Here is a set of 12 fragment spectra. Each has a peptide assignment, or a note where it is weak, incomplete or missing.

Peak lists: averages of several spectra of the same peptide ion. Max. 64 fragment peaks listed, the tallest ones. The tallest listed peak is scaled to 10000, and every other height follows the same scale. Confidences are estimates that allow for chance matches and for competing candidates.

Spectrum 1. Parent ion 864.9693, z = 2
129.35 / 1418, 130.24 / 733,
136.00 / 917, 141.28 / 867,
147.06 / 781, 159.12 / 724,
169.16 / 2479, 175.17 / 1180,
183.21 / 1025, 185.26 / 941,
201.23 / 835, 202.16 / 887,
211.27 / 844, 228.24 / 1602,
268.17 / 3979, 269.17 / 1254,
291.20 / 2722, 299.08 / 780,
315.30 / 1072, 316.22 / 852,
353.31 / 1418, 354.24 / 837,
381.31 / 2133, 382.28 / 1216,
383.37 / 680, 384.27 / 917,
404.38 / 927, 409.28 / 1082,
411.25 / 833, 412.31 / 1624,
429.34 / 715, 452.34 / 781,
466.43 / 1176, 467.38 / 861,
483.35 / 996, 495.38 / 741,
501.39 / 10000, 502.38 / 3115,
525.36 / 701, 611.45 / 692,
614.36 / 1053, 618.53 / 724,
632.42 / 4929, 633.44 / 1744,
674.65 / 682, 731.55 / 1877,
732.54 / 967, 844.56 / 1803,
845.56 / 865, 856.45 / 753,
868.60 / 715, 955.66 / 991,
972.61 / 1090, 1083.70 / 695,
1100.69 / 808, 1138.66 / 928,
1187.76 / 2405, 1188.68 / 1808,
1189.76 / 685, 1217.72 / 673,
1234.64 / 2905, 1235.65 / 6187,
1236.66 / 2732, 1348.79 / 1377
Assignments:
| m/z | ion |
|---|---|
| 147.06 | y1 +K |
| 291.20 | y3 +GS |
| 404.38 | y4 +L |
| 501.39 | y5 +P |
| 632.42 | y6 +M |
| 731.55 | y7 +V |
| 844.56 | y8 +L |
| 972.61 | y9 +Q |
| 1100.69 | y10 +Q |
| 1187.76 | y11 +S |
| 228.24 | b2 +IN |
| 315.30 | b3 +S |
| 429.34 | b5 +GG |
| 483.35 | y5-H2O |
| 614.36 | y6-H2O |
| 955.66 | y9-NH3 |
| 1083.70 | y10-NH3 |
| 211.27 | b2-NH3 |
| 411.25 | b5-H2O |
| 412.31 | b5-NH3 |
| 525.36 | b6-NH3 |
| 611.45 | b7-H2O |
| 868.60 | b9-NH3 |
| 502.38 | y5 M+1 |
| 633.44 | y6 M+1 |
| 732.54 | y7 M+1 |
| 845.56 | y8 M+1 |
| 1188.68 | y11 M+1 |
Leading candidate: INSGGLSQQLVMPLGSK
Confidence: confident, 99%
Order not shown by the fragments: I1-N2, G15-S16

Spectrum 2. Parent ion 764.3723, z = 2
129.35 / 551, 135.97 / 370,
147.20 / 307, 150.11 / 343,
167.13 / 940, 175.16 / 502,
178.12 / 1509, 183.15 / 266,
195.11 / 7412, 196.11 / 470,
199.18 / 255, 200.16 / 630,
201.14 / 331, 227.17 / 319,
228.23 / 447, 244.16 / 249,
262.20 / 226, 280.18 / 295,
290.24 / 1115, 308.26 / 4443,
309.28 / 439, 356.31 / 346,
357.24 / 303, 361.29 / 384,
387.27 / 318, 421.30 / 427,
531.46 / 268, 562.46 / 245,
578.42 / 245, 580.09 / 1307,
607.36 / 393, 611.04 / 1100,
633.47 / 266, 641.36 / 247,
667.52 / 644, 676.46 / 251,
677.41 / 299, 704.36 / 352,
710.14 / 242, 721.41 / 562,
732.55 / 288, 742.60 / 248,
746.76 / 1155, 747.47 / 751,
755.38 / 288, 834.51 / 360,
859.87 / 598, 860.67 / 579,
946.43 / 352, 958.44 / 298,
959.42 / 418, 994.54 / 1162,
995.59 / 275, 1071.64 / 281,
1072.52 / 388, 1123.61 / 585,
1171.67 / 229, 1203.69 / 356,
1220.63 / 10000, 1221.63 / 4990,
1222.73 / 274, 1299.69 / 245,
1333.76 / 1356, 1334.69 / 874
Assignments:
| m/z | ion |
|---|---|
| 175.16 | y1 +R |
| 421.30 | y3 +FV |
| 607.36 | y5 +GE |
| 721.41 | y6 +N |
| 361.29 | y6(2+) |
| 834.51 | y7 +L |
| 994.54 | y8 +C[Carbamidomethyl] |
| 1123.61 | y9 +E |
| 562.46 | y9(2+) |
| 1220.63 | y10 +P |
| 611.04 | y10(2+) |
| 1333.76 | y11 +L |
| 667.52 | y11(2+) |
| 195.11 | b2 +GH |
| 308.26 | b3 +L |
| 704.36 | y6-NH3 |
| 1203.69 | y10-NH3 |
| 178.12 | b2-NH3 |
| 290.24 | b3-H2O |
| 387.27 | b4-H2O |
| 676.46 | b6-H2O |
| 167.13 | a2 |
| 280.18 | a3 |
| 755.38 | prec-H2O(2+) |
| 995.59 | y8 M+1 |
| 1221.63 | y10 M+1 |
| 1334.69 | y11 M+1 |
Leading candidate: GHLPEC[Carbamidomethyl]LNGEFVR
Confidence: confident, 99%
Order not shown by the fragments: G1-H2, G9-E10, F11-V12

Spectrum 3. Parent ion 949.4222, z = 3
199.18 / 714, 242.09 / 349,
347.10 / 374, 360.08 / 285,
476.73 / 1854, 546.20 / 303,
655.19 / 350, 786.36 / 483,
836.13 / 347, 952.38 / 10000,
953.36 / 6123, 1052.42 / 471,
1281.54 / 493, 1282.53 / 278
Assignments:
| m/z | ion |
|---|---|
| 347.10 | y3 +ATR |
| 952.38 | y8 |
| 476.73 | y8(2+) |
| 1281.54 | y11 +ETV |
| 786.36 | b7 |
| 546.20 | y5-NH3 |
| 953.36 | y8 M+1 |
| 1282.53 | y11 M+1 |
Leading candidate: IEETANQSN[Deamidated]M[Oxidation]LTSEETVPEYDTATR
Confidence: possible, 40%
Runners-up: IEETAN[Deamidated]QSNM[Oxidation]LTSEETVPEYDTATR - unlikely, 10%; IEETANQ[Deamidated]SNM[Oxidation]LTSEETVPEYDTATR - unlikely, 10%
Too few site-determining ions to place the modification firmly.

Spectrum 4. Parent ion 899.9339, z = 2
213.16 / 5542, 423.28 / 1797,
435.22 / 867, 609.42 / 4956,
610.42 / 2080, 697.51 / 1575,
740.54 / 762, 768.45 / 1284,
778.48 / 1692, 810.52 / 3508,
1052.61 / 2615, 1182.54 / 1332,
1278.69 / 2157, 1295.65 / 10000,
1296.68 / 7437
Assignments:
| m/z | ion |
|---|---|
| 423.28 | y3 +FTR |
| 609.42 | y5 +VS |
| 1295.65 | y11 |
| 213.16 | b2 +IV |
| 1278.69 | y11-NH3 |
| 610.42 | y5 M+1 |
| 1296.68 | y11 M+1 |
Leading candidate: IVYQDENQAEVSFTR
Confidence: probable, 90%
Order not shown by the fragments: I1-V2, Y3-Q4, D5-E10, V11-S12, F13-R15

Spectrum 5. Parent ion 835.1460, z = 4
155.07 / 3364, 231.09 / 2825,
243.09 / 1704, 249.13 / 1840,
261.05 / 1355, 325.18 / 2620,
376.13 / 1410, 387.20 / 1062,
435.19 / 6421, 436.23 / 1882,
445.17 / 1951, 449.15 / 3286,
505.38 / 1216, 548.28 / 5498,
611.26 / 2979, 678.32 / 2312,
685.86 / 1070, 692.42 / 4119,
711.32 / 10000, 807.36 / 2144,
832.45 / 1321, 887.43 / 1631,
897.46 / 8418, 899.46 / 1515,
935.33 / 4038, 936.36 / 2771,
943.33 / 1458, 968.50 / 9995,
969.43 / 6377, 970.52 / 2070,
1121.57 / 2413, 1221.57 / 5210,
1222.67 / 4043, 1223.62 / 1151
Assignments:
| m/z | ion |
|---|---|
| 435.19 | y3 +YPR |
| 548.28 | y4 +L |
| 711.32 | y5 +Y |
| 897.46 | y6 +W |
| 449.15 | y6(2+) |
| 968.50 | y7 +A |
| 1221.57 | y10 +PGV |
| 611.26 | y10(2+) |
| 243.09 | b2 +IE |
| 678.32 | b6 |
| 807.36 | b7 +E |
| 935.33 | b8 +Q |
| 1121.57 | b9 +W |
| 692.42 | b11(2+) +M[Oxidation]D |
| 887.43 | b15(2+) |
| 943.33 | b16-NH3(2+) or b16-H2O(2+) |
| 436.23 | y3 M+1 |
| 936.36 | b8 M+1 |
| 969.43 | y7 M+1 |
| 1222.67 | y10 M+1 |
Leading candidate: IEQAHVEQWM[Oxidation]DFAATEVDPGVAWYLYPR
Confidence: probable, 85%
Runners-up: IEQAHVEQW[Oxidation]MDFAATEVDPGVAWYLYPR - unlikely, 5%
Too few site-determining ions to place the modification firmly.
Order not shown by the fragments: I1-E2, Q3-V6, M10-D11, F12-T15, E16-D18, P19-V21, Y26-R28

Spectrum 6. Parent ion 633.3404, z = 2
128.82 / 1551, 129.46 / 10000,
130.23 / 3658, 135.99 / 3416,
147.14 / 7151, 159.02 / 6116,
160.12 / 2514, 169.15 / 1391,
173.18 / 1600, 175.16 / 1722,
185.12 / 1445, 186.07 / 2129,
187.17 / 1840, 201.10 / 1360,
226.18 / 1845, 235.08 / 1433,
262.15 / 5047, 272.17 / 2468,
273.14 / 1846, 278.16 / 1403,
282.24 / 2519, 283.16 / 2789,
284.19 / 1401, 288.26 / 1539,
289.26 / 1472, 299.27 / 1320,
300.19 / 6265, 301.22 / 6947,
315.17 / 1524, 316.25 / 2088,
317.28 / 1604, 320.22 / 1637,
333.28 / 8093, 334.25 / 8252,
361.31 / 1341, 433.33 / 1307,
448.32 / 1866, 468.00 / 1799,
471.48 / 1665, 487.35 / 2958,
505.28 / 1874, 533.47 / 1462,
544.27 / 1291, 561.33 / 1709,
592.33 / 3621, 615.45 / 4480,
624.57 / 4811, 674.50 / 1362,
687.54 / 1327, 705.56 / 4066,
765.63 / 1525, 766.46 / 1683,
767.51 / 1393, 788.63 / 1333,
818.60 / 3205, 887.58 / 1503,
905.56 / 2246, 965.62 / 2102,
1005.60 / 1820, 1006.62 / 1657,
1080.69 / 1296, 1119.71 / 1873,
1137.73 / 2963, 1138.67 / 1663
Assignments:
| m/z | ion |
|---|---|
| 147.14 | y1 +K |
| 262.15 | y2 +D |
| 361.31 | y3 +V |
| 505.28 | y5 +GS |
| 592.33 | y6 +S |
| 705.56 | y7 +L |
| 818.60 | y8 +L |
| 965.62 | y9 +F |
| 1080.69 | y10 +D |
| 1137.73 | y11 +G |
| 186.07 | b2 +KG |
| 301.22 | b3 +D |
| 561.33 | b5 +FL |
| 674.50 | b6 +L |
| 905.56 | b9 +SGS |
| 1119.71 | b11 +VD |
| 487.35 | y5-H2O |
| 687.54 | y7-H2O |
| 169.15 | b2-NH3 |
| 283.16 | b3-H2O |
| 544.27 | b5-NH3 |
| 887.58 | b9-H2O |
| 533.47 | a5 |
| 448.32 | y4 or b4 |
| 624.57 | prec-H2O(2+) |
| 1138.67 | y11 M+1 |
Leading candidate: KGDFLLSGSVDK
Confidence: confident, 99%
Order not shown by the fragments: G8-S9

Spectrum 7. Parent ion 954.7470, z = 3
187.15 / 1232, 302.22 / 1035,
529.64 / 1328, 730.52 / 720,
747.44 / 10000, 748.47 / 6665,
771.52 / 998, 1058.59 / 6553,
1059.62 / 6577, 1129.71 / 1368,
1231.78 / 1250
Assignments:
| m/z | ion |
|---|---|
| 1059.62 | y9 |
| 1231.78 | y11 +TA |
| 771.52 | b6 |
| 730.52 | y6-H2O |
Leading candidate: KPEDWDDEEDGEWTAPTIPN[Deamidated]PEYK
Confidence: possible, 60%

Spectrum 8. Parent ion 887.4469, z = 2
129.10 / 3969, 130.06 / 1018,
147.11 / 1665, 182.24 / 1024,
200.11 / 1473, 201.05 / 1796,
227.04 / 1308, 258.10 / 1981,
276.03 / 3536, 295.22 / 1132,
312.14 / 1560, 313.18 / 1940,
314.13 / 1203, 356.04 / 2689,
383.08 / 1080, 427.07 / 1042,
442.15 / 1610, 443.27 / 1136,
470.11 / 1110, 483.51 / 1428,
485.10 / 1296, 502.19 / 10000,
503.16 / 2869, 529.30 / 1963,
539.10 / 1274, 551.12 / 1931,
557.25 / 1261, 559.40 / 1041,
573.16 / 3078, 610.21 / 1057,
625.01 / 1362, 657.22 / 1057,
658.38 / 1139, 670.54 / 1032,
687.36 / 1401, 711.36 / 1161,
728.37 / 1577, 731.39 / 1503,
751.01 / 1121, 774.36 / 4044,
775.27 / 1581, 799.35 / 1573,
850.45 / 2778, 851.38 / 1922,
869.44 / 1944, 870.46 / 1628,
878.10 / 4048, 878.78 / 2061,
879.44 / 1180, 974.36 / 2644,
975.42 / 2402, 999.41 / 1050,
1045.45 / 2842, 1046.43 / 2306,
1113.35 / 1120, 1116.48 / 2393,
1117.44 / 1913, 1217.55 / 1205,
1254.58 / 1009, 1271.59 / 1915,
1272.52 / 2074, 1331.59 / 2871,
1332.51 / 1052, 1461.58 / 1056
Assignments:
| m/z | ion |
|---|---|
| 147.11 | y1 +K |
| 276.03 | y2 +E |
| 502.19 | y4 +PE |
| 573.16 | y5 +A |
| 775.27 | y7 +SN[Deamidated] |
| 975.42 | y9 +SI |
| 1046.43 | y10 +A |
| 1117.44 | y11 +A |
| 559.40 | y11(2+) |
| 1332.51 | y13 +NT |
| 1461.58 | y14 +E |
| 731.39 | y14(2+) |
| 200.11 | b2 +KA |
| 313.18 | b3 +I |
| 442.15 | b4 +E |
| 657.22 | b6 +NT |
| 728.37 | b7 +A |
| 799.35 | b8 +A |
| 999.41 | b10 +SI |
| 1272.52 | b13 +SN[Deamidated]A |
| 129.10 | y1-H2O |
| 258.10 | y2-H2O |
| 295.22 | b3-H2O |
| 711.36 | b7-NH3 |
| 869.44 | b9-NH3 |
| 1254.58 | b13-H2O |
| 878.10 | prec-H2O(2+) |
| 503.16 | y4 M+1 |
Leading candidate: KAIENTAASISN[Deamidated]APEEK
Confidence: possible, 55%
Runners-up: KAIEN[Deamidated]TAASISNAPEEK - possible, 40%
Too few site-determining ions to place the modification firmly.

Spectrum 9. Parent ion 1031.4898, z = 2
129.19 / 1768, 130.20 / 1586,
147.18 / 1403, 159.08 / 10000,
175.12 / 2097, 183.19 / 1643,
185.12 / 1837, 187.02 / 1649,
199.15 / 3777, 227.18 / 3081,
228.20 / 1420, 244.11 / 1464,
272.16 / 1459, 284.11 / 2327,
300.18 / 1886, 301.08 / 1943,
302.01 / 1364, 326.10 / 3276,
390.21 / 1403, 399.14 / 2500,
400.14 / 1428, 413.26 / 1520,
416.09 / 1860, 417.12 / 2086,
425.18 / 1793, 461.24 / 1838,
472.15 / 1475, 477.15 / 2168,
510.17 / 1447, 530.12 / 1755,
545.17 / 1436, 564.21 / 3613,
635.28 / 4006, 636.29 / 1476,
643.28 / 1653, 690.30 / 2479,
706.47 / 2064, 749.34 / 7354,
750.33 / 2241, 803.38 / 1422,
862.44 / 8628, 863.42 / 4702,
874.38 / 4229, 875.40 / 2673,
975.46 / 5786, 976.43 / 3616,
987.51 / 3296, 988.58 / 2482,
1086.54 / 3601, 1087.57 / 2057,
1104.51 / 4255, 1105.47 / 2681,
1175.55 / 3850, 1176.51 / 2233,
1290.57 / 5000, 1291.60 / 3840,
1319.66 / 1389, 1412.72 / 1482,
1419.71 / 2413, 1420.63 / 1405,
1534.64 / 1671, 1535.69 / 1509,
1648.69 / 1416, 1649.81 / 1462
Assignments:
| m/z | ion |
|---|---|
| 175.12 | y1 +R |
| 390.21 | y3 +TN |
| 477.15 | y4 +S |
| 564.21 | y5 +S |
| 635.28 | y6 +A |
| 749.34 | y7 +N |
| 862.44 | y8 +L |
| 975.46 | y9 +I |
| 1104.51 | y10 +E |
| 1175.55 | y11 +A |
| 1290.57 | y12 +D |
| 1419.71 | y13 +E |
| 1534.64 | y14 +D |
| 227.18 | b2 +IL |
| 413.26 | b3 +W |
| 643.28 | b5 +N[Deamidated]D |
| 272.16 | y2-NH3 |
| 510.17 | b4-H2O |
| 199.15 | a2 |
| 159.08 | Imm-W |
| 636.29 | y6 M+1 |
| 750.33 | y7 M+1 |
| 863.42 | y8 M+1 |
| 976.43 | y9 M+1 |
| 1105.47 | y10 M+1 |
| 1176.51 | y11 M+1 |
| 1291.60 | y12 M+1 |
| 1420.63 | y13 M+1 |
| 1535.69 | y14 M+1 |
Leading candidate: ILWN[Deamidated]DEDAEILNASSTNR
Confidence: probable, 95%
Order not shown by the fragments: T16-N17

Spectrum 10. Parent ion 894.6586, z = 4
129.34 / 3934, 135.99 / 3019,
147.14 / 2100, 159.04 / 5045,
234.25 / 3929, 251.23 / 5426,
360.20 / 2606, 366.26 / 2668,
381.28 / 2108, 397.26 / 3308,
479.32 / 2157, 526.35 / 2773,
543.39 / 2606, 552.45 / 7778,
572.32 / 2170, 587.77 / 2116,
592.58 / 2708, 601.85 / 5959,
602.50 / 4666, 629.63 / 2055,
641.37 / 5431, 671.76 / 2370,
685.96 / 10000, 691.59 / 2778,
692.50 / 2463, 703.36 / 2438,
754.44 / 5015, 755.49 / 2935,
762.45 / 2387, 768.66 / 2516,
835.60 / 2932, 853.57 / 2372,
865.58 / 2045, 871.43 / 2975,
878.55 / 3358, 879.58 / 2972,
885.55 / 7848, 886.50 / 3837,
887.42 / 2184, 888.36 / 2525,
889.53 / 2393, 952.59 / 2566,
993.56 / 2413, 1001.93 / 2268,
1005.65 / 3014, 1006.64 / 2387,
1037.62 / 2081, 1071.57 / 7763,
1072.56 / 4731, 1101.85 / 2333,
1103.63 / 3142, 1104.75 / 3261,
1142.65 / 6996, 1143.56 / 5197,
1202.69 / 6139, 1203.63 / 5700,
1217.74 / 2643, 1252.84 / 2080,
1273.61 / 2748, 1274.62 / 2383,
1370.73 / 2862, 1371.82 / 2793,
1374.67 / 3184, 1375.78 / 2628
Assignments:
| m/z | ion |
|---|---|
| 147.14 | y1 +K |
| 234.25 | y2 +S |
| 397.26 | y3 +Y |
| 526.35 | y4 +E |
| 641.37 | y5 +D |
| 754.44 | y6 +L |
| 885.55 | y7 +M |
| 1071.57 | y8 +W |
| 1142.65 | y9 +A |
| 1273.61 | y10 +M |
| 1374.67 | y11 +T |
| 251.23 | b2 +IH |
| 366.26 | b3 +D |
| 479.32 | b4 +L |
| 552.45 | b10(2+) |
| 1202.69 | b11 +V |
| 601.85 | b11(2+) |
| 1370.73 | b13 +PA |
| 685.96 | b13(2+) |
| 865.58 | b16(2+) +PDM[Oxidation] |
| 1001.93 | b19(2+) +GTN[Deamidated] |
| 1037.62 | b20(2+) +A |
| 1101.85 | b21(2+) +Q |
| 768.66 | b22(3+) +T |
| 1217.74 | b23(2+) +M |
| 1103.63 | b10 or y19(2+) |
| 135.99 | Imm-Y |
| 159.04 | Imm-W |
| 755.49 | y6 M+1 |
| 886.50 | y7 M+1 |
| 1072.56 | y8 M+1 |
| 1143.56 | y9 M+1 |
| 1203.63 | b11 M+1 |
| 1274.62 | y10 M+1 |
| 1371.82 | b13 M+1 |
| 1375.78 | y11 M+1 |
Leading candidate: IHDLIGTHTDVPAPDM[Oxidation]GTN[Deamidated]AQTMAWMLDEYSK
Confidence: probable, 95%
Runners-up: IHDLIGTHTDVPAPDM[Oxidation]GTNAQ[Deamidated]TMAWMLDEYSK - unlikely, 5%
Too few site-determining ions to place the modification firmly.
Order not shown by the fragments: I1-H2, I5-D10, P12-A13, P14-M16, G17-N19

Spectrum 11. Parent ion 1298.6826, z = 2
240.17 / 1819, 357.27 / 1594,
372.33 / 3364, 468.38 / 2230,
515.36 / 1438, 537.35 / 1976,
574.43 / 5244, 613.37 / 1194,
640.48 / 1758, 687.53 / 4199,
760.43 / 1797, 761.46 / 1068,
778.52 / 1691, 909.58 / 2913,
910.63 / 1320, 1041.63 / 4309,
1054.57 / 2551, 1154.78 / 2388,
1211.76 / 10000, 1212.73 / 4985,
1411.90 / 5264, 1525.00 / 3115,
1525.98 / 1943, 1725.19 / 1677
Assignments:
| m/z | ion |
|---|---|
| 574.43 | y5 |
| 687.53 | y6 +L |
| 1041.63 | y10 |
| 1154.78 | y11 +L |
| 1211.76 | y12 +G |
| 1411.90 | y14 +SL |
| 1525.00 | y15 +L |
| 1725.19 | y17 +SL |
| 537.35 | b4 |
| 372.33 | y3-NH3 |
| 909.58 | y9-NH3 |
| 1054.57 | b9-H2O |
| 910.63 | y9-NH3 M+1 |
| 1212.73 | y12 M+1 |
| 1525.98 | y15 M+1 |
Leading candidate: IYMEAYTSLLSLGLDPAALANLEK
Confidence: probable, 90%
Order not shown by the fragments: I1-E4, A5-T7, S8-L9, S11-L12, D15-A18, A20-K24

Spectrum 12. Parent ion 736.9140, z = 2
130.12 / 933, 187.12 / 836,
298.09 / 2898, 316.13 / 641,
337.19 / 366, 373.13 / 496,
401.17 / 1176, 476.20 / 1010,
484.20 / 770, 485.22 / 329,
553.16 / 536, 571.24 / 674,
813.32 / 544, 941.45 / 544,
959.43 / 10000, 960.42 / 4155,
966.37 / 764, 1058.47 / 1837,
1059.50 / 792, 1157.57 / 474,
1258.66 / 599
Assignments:
| m/z | ion |
|---|---|
| 476.20 | y4 |
| 959.43 | y9 |
| 1058.47 | y10 +V |
| 1157.57 | y11 +V |
| 1258.66 | y12 +T |
| 316.13 | b3 +ITT |
| 130.12 | y1-NH3 |
| 941.45 | y9-H2O |
| 298.09 | b3-H2O |
| 187.12 | a2 |
| 960.42 | y9 M+1 |
| 1059.50 | y10 M+1 |
Leading candidate: ITTVVPGTVESIEK
Confidence: probable, 90%
Order not shown by the fragments: I1-T2, P6-E10, S11-K14

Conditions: Taxon: Zea mays. Fragmentation = HCD. MS2 resolution: low (0.5 m/z tolerance).